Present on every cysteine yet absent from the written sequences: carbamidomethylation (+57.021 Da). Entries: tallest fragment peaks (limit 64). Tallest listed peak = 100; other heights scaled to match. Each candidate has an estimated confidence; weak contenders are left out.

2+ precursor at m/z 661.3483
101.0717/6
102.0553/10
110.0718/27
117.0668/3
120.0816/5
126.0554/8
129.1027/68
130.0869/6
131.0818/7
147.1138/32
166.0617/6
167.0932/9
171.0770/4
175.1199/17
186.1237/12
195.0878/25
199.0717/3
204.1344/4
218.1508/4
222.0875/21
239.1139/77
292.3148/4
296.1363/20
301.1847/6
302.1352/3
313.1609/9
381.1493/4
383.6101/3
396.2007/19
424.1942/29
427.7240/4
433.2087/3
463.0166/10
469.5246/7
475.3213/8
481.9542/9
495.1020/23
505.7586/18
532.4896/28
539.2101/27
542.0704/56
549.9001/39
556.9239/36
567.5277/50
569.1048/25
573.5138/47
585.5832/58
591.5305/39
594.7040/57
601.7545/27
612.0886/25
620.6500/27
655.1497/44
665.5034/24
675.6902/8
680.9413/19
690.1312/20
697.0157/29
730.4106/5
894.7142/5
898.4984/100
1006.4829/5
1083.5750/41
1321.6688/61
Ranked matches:
  THGQPASPTNLAK - 0.99
Chemical formula: C56H92N18O19
Error: +2.6 ppm
Matched intensity: 30%
Bond coverage: 6 of 12
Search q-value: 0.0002
Protein match: Adenylosuccinate lyase (Tb09.160.5560, Q38EJ2)
Protein's organism: Trypanosoma brucei
Measured neutral mass: 1320.682 Da
Peak assignments: 147.1138 y1 | 218.1508 y2 | 730.4106 y7 | 898.4984 y9 | 1083.5750 y11 | 239.1139 b2 | 296.1363 b3 | 424.1942 b4 | 129.1027 y1-18 | 130.0869 y1-17 | 396.2007 a4 | 101.0717 Q immonium | 110.0718 H immonium

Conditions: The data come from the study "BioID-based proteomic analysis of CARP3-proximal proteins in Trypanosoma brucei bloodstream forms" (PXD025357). Biological source: Trypanosoma brucei. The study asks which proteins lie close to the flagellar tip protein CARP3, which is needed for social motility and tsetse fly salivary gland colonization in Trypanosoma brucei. Experimental condition: material: cells; time: bloodstream form. Proteins were proteolysed with trypsin. Spectra were acquired on Q Exactive. Fragment m/z values are singly charged equivalents where a charge could be assigned, and as recorded otherwise.